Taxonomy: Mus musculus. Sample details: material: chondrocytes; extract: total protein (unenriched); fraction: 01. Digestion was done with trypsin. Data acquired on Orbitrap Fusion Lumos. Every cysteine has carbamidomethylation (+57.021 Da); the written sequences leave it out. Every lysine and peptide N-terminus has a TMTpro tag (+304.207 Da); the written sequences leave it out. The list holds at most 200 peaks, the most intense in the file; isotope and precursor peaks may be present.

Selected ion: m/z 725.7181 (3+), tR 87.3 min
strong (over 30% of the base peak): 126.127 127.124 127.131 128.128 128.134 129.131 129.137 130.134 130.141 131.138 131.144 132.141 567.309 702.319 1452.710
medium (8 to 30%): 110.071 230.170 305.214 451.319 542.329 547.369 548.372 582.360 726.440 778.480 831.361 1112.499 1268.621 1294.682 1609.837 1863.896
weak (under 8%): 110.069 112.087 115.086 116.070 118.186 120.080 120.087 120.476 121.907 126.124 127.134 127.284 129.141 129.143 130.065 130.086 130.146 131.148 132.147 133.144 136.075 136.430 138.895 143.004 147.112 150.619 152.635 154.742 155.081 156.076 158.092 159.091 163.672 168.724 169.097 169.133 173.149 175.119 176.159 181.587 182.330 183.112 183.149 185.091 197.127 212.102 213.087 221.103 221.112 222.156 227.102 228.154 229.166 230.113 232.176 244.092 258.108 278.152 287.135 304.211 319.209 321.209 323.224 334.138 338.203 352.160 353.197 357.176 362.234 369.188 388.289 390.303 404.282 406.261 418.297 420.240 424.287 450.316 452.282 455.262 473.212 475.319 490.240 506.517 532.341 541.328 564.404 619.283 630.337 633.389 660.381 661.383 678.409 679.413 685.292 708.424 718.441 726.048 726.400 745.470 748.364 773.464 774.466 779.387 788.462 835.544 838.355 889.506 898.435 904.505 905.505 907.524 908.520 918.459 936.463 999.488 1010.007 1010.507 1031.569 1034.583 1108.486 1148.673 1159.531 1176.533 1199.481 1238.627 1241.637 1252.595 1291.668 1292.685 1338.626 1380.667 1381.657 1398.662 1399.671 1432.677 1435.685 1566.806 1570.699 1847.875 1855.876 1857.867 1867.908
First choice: FDPDRFADEPVMK 0.99
Modifications: only the fixed ones
Molecular formula: C86[13C]14H153N19[15N]4O28S
Error: -0.1 ppm
Matched intensity: 68%
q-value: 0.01
From protein: Cytochrome P450 20A1 (Cyp20a1, Q8BKE6)
Species: Mus musculus
Fragment assignments:
| m/z | ion |
|---|---|
| 451.319 | y1 |
| 582.360 | y2 |
| 778.480 | y4 |
| 907.524 | y5 |
| 452.282 | b1 |
| 567.309 | b2 |
| 779.387 | b4 |
| 1268.621 | b8 |
| 889.506 | y5-H2O |
| 918.459 | b5-NH3 |
| 424.287 | a1 |
| 334.138 | int FAD |
| 369.188 | int PDR |
| 490.240 | int DRFA |
| 702.319 | int PDRFAD |
| 112.087 | immonium R-NH3 |
| 120.080 | immonium F |
| 305.214 | intact tag |
| 126.124 | reporter |
| 126.127 | reporter |
| 127.124 | reporter |
| 127.131 | reporter |
| 127.134 | reporter |
| 128.128 | reporter |
| 128.134 | reporter |
| 129.131 | reporter |
| 129.137 | reporter |
| 129.141 | reporter |
| 129.143 | reporter |
| 130.134 | reporter |
| 130.141 | reporter |
| 130.146 | reporter |
| 131.138 | reporter |
| 131.144 | reporter |
| 131.148 | reporter |
| 132.141 | reporter |
| 132.147 | reporter |
| 133.144 | reporter |